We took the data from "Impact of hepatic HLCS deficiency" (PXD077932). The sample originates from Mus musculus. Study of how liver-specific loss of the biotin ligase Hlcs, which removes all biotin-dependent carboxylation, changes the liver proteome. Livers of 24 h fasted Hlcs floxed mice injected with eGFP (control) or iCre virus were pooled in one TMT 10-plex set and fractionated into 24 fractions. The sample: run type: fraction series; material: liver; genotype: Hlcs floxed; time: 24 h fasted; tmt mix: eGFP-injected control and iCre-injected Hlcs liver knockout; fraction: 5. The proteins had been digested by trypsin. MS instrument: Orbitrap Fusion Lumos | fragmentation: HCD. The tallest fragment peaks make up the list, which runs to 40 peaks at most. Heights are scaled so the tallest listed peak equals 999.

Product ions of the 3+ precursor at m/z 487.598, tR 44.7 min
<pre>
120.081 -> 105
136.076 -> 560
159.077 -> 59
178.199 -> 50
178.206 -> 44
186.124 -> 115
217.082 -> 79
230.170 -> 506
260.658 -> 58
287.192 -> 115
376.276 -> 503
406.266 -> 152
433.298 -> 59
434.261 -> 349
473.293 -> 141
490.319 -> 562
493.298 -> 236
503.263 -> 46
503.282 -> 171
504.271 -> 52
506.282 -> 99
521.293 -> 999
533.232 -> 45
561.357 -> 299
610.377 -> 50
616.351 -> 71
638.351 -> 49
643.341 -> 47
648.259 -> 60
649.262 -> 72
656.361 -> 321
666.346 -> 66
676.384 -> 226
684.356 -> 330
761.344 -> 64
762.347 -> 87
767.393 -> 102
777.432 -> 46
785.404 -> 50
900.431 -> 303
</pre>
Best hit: [TMT6plex]-GFSYTDANK[TMT6plex] - very high, 99%
Modifications: a TMT 6/10/11-plex tag on the N-terminus and a TMT 6/10/11-plex tag on K9 | Theoretical neutral mass: 1459.7713 Da | Intensity explained: 85% | Bond coverage: 8 of 8 | Neutral mass: 1459.772 Da | Cleavage: one end was not made by the enzyme
Ions assigned: 376.276 -> y1; 490.319 -> y2; 561.357 -> y3; 676.384 -> y4; 777.432 -> y5; 287.192 -> b1; 434.261 -> b2; 521.293 -> b3; 684.356 -> b4; 785.404 -> b5; 900.431 -> b6; 473.293 -> y2-NH3; 503.282 -> b3-H2O; 666.346 -> b4-H2O; 767.393 -> b5-H2O; 406.266 -> a2; 493.298 -> a3; 656.361 -> a4; 217.082 -> int. TD; 120.081 -> Imm-F; 136.076 -> Imm-Y; 230.170 -> whole tag